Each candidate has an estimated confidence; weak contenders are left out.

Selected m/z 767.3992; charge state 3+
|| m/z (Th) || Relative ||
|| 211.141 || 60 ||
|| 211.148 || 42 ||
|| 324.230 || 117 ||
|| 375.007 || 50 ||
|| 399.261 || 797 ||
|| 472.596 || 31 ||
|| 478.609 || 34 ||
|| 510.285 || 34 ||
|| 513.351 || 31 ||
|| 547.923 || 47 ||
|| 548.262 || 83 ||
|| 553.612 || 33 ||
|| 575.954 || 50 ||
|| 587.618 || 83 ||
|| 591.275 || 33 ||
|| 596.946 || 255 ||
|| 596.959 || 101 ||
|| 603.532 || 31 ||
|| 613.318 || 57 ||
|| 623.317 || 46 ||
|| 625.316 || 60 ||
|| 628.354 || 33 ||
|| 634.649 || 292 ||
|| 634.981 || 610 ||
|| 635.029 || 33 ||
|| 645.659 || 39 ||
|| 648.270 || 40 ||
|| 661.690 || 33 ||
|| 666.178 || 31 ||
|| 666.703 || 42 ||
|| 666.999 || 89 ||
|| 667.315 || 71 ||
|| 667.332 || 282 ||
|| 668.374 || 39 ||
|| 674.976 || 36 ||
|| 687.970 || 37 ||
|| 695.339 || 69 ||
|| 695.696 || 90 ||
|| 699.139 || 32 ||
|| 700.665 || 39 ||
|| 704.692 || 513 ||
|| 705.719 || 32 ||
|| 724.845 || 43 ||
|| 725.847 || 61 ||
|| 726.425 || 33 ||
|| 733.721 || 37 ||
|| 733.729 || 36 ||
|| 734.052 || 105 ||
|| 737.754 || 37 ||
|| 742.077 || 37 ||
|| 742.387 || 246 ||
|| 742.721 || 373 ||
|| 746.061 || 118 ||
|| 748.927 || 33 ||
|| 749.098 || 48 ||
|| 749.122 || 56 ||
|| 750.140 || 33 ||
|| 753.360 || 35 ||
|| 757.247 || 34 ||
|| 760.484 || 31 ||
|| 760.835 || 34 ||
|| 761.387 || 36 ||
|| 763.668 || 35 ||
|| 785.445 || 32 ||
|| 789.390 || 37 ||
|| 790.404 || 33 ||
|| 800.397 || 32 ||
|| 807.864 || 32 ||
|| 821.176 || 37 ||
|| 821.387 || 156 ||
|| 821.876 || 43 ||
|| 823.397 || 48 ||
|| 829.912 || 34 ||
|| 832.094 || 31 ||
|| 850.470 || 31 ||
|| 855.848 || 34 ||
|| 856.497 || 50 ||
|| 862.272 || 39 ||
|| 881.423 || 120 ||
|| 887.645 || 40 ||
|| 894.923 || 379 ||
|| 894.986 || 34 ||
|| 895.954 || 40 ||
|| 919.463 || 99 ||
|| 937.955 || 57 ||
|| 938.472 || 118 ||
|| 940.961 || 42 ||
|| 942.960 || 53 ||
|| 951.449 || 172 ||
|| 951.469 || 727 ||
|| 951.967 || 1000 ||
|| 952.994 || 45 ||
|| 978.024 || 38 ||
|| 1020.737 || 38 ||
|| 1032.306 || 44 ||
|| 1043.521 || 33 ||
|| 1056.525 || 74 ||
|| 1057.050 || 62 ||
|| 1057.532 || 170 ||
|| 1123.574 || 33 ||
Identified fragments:
ion	m/z
b16++ iso1	951.97
y4	399.26
b16++	951.47
b15++	894.92
b14++	821.39
p-CH4SO+++	746.06
int. IPI	324.23
b18++	1056.53
b16-NH3++	942.96
b10++	623.32
b5	648.27
p-H2O+++	761.39
Leading candidate: [Acetyl]-M[Oxidation]DSKQQTVRLSDGHFIPILG (prob. 0.90)
Modifications: acetylation on the N-terminus and oxidation on M1
Error: +5.5 ppm
Share of listed intensity explained: 35%
Cleavages seen: 6 of 19
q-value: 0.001
Protein match: Estradiol 17 beta-dehydrogenase 5 (Akr1c6, P70694)
Residues: 1-20
Measured neutral mass: 2299.176 Da
Order not shown by the fragments: M1-Q5, Q6-L10, S11-H14, P17-I18, L19-G20

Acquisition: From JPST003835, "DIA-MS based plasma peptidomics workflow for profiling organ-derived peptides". Organism: Mus musculus. Experimental condition: material: liver; extract: endogenous peptide extract. The experiment did not involve protease digestion of the sample. Instrument for these spectra: timsTOF HT.